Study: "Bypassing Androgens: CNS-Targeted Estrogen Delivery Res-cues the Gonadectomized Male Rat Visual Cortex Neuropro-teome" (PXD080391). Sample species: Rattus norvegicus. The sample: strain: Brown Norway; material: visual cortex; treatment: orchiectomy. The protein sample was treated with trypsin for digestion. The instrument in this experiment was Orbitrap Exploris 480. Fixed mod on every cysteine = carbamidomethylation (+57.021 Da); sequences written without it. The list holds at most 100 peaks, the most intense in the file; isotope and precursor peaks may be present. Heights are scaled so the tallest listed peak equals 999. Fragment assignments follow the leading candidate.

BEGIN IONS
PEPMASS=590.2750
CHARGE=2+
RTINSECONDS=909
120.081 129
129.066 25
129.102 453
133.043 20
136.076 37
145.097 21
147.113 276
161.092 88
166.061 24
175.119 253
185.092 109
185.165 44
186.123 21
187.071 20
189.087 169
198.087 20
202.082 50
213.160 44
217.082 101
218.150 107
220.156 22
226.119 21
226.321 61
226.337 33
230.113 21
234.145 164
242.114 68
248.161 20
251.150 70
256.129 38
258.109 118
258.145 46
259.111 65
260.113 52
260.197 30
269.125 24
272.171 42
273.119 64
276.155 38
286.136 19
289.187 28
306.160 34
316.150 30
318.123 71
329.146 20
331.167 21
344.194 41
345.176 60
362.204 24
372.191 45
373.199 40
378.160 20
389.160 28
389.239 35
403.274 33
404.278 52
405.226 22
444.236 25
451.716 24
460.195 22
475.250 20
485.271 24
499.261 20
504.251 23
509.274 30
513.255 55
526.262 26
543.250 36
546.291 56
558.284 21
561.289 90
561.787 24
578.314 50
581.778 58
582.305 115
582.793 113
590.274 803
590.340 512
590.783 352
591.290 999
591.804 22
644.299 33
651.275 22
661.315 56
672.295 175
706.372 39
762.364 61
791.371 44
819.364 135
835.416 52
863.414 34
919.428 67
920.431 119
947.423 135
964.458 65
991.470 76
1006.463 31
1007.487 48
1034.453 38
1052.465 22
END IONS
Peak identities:
- 129.102: y1-H2O
- 147.113: y1
- 161.092: a2
- 189.087: b2
- 218.150: y2
- 230.113: internal-TAG
- 242.114: b3-H2O
- 258.109: internal-AGE
- 289.187: y3
- 329.146: internal-AGEA
- 451.716: y10-H2O^2
- 475.250: y5
- 546.291: y6
- 590.274: prec^2
- 661.315: y7
- 762.364: y8
- 863.414: y9
- 920.431: y10
- 991.470: y11
Proposed sequence: STAGTTDAGEAAK [0.90]
PTMs: none; Monoisotopic mass: 1178.5415 Da; Error: -5.1 ppm; Matched intensity: 31%; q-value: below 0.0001; Taxon: Rattus norvegicus